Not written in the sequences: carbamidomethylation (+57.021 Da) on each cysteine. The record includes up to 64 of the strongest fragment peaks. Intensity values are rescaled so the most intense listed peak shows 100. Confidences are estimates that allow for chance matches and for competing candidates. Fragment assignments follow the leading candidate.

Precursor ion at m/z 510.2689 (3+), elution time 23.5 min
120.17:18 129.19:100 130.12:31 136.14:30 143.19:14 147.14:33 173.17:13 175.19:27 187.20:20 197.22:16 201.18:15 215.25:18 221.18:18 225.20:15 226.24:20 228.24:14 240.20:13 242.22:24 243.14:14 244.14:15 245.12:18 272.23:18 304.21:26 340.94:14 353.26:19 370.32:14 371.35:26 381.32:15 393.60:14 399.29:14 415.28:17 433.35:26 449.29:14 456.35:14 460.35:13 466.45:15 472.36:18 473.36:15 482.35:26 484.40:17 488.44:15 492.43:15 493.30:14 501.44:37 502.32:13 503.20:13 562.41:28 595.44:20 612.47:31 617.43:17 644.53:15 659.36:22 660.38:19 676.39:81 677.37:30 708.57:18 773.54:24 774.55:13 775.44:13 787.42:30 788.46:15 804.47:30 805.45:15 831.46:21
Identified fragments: 175.19 = y1 +R, 304.21 = y2 +E, 433.35 = y3 +E, 562.41 = y4 +E, 676.39 = y5 +N, 804.47 = y6 +Q, 644.53 = y10(2+), 242.22 = b2 +LK, 371.35 = b3 +E, 612.47 = b5 +LQ, 415.28 = y3-H2O, 659.36 = y5-NH3, 353.26 = b3-H2O, 595.44 = b5-NH3, 484.40 = b4 or b8(2+), 708.57 = y11(2+) or b6-NH3, 677.37 = y5 M+1, 805.45 = y6 M+1
Interpretation: LKELQLQNEEER (0.99)
Mods: none
Chemical formula: C64H109N19O24
Precursor error: -2.9 ppm
Explained intensity: 35%
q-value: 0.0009
Organism: Exaiptasia diaphana
Residues whose order the peaks leave open: L1-K2, L4-Q5

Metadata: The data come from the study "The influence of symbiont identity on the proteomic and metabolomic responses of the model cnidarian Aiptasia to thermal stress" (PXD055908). Biological source: Exaiptasia diaphana. The sample: material: host tissue fraction (symbionts removed). Proteolysis was carried out with trypsin. Acquisition details: instrument Orbitrap Fusion Lumos, fragmentation HCD. Fragment m/z values are accurate only to about 0.5.